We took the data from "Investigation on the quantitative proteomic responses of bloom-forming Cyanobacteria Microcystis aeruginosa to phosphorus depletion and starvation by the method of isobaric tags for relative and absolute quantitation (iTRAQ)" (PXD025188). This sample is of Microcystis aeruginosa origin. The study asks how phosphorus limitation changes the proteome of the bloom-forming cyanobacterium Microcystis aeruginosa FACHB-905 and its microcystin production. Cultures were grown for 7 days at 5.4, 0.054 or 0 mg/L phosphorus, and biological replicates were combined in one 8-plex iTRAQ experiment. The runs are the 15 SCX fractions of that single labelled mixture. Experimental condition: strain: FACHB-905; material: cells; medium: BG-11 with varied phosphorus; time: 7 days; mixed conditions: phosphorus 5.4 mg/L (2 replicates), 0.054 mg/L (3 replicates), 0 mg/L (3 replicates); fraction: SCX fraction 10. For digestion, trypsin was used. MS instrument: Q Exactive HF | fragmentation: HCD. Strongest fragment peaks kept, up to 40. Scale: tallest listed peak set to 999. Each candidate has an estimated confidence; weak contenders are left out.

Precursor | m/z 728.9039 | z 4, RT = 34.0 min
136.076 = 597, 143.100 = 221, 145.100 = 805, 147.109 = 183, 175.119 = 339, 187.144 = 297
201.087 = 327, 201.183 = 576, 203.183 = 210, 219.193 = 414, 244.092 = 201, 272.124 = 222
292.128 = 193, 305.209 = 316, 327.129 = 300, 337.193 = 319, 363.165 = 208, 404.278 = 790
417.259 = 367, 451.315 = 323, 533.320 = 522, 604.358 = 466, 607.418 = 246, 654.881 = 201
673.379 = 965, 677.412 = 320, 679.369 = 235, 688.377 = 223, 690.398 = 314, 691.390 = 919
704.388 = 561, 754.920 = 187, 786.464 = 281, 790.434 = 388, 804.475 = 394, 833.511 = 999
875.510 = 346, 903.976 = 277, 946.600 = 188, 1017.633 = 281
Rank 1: unassigned
Neutral mass: 2911.586 Da